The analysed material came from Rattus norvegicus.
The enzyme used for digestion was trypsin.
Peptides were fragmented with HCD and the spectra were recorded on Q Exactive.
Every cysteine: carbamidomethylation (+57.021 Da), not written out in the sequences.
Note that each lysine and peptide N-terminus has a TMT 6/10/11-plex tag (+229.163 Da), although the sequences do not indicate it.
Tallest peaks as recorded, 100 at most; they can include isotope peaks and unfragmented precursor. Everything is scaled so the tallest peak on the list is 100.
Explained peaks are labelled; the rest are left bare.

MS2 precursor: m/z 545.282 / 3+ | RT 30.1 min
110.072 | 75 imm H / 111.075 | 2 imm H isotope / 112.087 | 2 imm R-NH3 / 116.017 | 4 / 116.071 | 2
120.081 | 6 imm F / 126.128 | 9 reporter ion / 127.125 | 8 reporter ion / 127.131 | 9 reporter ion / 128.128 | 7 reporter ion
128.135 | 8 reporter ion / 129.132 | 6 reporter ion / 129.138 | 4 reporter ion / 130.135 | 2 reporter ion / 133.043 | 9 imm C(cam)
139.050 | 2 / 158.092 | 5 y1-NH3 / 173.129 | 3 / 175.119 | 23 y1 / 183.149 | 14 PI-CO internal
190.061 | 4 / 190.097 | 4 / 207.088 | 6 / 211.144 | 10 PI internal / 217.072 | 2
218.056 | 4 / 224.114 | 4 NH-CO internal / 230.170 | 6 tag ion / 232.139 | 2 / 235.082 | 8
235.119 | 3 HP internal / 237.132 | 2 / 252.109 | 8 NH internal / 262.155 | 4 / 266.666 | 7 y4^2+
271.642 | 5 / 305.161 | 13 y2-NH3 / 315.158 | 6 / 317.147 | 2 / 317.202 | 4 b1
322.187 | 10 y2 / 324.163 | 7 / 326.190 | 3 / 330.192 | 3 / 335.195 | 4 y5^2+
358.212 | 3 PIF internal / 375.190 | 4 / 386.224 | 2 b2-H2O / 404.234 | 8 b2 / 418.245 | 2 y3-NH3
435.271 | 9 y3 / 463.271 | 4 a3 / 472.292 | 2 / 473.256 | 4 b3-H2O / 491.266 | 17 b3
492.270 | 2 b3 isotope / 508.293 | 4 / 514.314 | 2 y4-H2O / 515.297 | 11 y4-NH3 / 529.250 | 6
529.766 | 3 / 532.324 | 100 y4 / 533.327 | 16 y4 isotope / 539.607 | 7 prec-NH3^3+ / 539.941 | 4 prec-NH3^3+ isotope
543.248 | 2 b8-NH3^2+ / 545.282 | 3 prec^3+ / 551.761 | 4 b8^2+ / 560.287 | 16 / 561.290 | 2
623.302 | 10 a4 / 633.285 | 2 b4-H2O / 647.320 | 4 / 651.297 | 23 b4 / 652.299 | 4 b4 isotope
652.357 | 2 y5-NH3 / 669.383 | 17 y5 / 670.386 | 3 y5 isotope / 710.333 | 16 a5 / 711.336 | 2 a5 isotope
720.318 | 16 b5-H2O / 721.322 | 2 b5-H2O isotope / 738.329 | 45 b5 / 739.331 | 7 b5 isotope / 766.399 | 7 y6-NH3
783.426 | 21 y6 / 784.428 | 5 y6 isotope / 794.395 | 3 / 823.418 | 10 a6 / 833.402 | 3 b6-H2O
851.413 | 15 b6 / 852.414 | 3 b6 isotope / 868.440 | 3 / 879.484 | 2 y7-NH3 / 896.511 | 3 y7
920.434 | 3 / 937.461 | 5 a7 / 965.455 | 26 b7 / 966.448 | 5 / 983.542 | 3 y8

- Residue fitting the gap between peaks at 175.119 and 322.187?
  The gap amounts to 147.068; the matching residue is phenylalanine (F) at residue mass 147.068.

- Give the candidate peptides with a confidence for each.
  SSSCSINHPIFR - 0.99

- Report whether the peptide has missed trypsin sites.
  None.